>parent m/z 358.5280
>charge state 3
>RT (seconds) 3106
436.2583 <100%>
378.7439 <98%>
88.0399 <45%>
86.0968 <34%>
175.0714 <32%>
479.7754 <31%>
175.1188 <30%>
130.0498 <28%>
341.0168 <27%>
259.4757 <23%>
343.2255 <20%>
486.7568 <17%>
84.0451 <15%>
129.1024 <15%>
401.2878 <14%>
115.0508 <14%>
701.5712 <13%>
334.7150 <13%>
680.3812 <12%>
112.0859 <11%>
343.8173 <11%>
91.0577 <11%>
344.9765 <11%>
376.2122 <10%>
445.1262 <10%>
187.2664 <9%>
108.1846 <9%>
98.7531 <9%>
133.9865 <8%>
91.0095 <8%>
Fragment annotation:
* 175.1188 = y1+ +R
* 401.2878 = y3+ +LL
* 343.2255 = y5++ +QR
* 378.7439 = y6++ +A
* 436.2583 = y7++ +D
* 479.7754 = y8++ +S
* 334.7150 = y5-NH3++
* 88.0399 = a1+
* 175.0714 = a2+
* 84.0451 = Imm-Q-NH3
* 86.0968 = Imm-L/I
* 112.0859 = Imm-R-NH3
Interpretation: DSDAQRLLR, probability 0.99
Modifications: none
Formula: C43H76N16O16
Calculated mass: 1072.5625 Da
Error: -0.3 ppm
Share of listed intensity explained: 65%
Cleavages seen: 6 of 8
Residues whose order the peaks leave open: Q5-R6

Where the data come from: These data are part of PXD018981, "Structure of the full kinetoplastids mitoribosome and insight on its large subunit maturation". Organisms in this study: Leishmania tarentolae and Trypanosoma cruzi cruzi. Protein digestion was performed with trypsin. Mass spectrometer: Q Exactive.